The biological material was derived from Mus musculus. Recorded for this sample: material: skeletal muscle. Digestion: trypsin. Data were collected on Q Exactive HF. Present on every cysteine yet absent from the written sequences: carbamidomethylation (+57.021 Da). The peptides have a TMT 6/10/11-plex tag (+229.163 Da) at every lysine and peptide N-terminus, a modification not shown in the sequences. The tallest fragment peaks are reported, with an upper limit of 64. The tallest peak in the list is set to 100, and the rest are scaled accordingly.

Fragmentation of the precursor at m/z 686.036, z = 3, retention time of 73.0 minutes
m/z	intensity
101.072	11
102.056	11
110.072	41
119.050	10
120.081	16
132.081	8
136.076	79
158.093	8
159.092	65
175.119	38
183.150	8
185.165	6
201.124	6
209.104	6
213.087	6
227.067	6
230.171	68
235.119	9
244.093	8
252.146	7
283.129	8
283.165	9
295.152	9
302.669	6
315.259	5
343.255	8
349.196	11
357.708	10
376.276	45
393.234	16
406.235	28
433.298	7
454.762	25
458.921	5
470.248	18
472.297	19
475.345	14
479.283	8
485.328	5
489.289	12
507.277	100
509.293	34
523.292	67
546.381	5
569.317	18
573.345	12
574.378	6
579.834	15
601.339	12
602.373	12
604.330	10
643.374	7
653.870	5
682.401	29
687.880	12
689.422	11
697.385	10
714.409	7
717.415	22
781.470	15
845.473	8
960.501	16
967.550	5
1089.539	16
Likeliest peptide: YNPLQDEWVLVSAHR
Conf.: 99%
Mods: only the fixed ones; Molecular formula: C91[13C]4H143N24[15N]O26; Matched intensity: 56%; Backbone bonds with an ion: 12 of 14; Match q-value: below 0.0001; Species: Mus musculus
Assignments:
101.072	11	Imm-Q
102.056	11	Imm-E
110.072	41	Imm-H
119.050	10	?
120.081	16	?
132.081	8	?
136.076	79	Imm-Y
158.093	8	y1-NH3
159.092	65	Imm-W
175.119	38	y1
183.150	8	?
185.165	6	?
201.124	6	?
209.104	6	internal AH
213.087	6	?
227.067	6	?
230.171	68	intact tag
235.119	9	?
244.093	8	internal QD
252.146	7	?
283.129	8	?
283.165	9	?
295.152	9	y2-NH3
302.669	6	?
315.259	5	?
343.255	8	?
349.196	11	?
357.708	10	?
376.276	45	?
393.234	16	b1
406.235	28	?
433.298	7	?
454.762	25	?
458.921	5	?
470.248	18	y4
472.297	19	?
475.345	14	?
479.283	8	a2
485.328	5	?
489.289	12	?
507.277	100	b2
509.293	34	?
523.292	67	?
546.381	5	?
569.317	18	y5
573.345	12	?
574.378	6	?
579.834	15	?
601.339	12	?
602.373	12	?
604.330	10	b3
643.374	7	?
653.870	5	?
682.401	29	y6
687.880	12	?
689.422	11	a4
697.385	10	?
714.409	7	?
717.415	22	b4
781.470	15	y7
845.473	8	b5
960.501	16	b6
967.550	5	y8
1089.539	16	b7